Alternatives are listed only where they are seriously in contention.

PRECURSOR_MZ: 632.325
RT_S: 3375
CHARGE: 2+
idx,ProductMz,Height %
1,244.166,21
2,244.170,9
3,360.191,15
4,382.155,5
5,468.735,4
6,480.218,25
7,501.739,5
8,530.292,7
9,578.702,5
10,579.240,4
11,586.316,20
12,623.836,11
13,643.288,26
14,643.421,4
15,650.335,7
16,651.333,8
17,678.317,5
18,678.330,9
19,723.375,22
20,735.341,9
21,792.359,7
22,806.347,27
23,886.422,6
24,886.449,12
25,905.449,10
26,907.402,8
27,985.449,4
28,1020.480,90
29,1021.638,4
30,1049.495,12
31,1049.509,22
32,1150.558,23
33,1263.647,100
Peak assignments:
ion	m/z
y2	244.166
y6	586.316
y7	723.375
y8	886.449
y9	1049.509
y10	1150.558
b5	678.330
b6	735.341
b7	792.359
b8	905.449
b9	1020.480
b3-H2O	360.191
b9-H2O++	501.739
a5	650.335
Peptide: LTYYHGGLDPK
P(correct): 99%
Chemical formula: C59H86N14O17
Bonds covered: 9 of 10
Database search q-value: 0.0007
From protein: Internal (Core) protein (A0A6M4B765)
Precursor neutral mass: 1262.635 Da
Termini: one end was not made by the enzyme
Residues whose order the peaks leave open: P10-K11

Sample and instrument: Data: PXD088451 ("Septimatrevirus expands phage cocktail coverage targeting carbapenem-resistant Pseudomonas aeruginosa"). Proteins extracted in SDT buffer at 95°C, FASP digestion with trypsin, peptides extracted with formic acid/acetonitrile into PEG-preloaded vials; nanoLC (RSLC, 2-column, 108 min) DDA on timsTOF HT. enzyme=trypsin. The mass spectrometer used for acquisition was timsTOF HT.